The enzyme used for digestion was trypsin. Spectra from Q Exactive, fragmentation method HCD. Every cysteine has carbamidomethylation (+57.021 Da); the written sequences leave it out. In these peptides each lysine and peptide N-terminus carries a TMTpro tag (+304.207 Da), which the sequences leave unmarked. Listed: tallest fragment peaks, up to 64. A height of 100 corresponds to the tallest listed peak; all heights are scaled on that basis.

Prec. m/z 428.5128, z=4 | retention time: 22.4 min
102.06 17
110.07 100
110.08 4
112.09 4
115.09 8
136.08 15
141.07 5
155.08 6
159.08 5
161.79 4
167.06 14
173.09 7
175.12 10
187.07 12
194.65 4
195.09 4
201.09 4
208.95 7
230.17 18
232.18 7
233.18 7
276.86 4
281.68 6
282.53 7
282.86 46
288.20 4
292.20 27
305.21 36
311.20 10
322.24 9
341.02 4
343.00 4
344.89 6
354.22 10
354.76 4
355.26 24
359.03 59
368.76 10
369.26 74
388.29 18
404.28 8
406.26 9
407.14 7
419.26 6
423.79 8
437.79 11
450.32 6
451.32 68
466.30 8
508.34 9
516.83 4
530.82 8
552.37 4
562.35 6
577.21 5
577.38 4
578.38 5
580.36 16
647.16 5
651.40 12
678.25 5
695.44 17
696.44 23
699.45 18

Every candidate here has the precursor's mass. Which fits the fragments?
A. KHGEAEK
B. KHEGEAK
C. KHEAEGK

A = KHGEAEK.

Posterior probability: 99%
Fragment assignments: {"y1 +K": 451.32, "y2 +E": 580.36, "y3 +A": 651.40, "b1^2+ +K": 369.26, "b2^2+ +H": 437.79, "b2^3+": 292.20, "b3^2+ +G": 466.30, "b3^3+": 311.20, "b4^2+ +E": 530.82, "b4^3+": 354.22, "y2-18": 562.35, "y2-18^2+": 281.68, "imm E": 102.06, "imm H": 110.07, "intact tag": 305.21}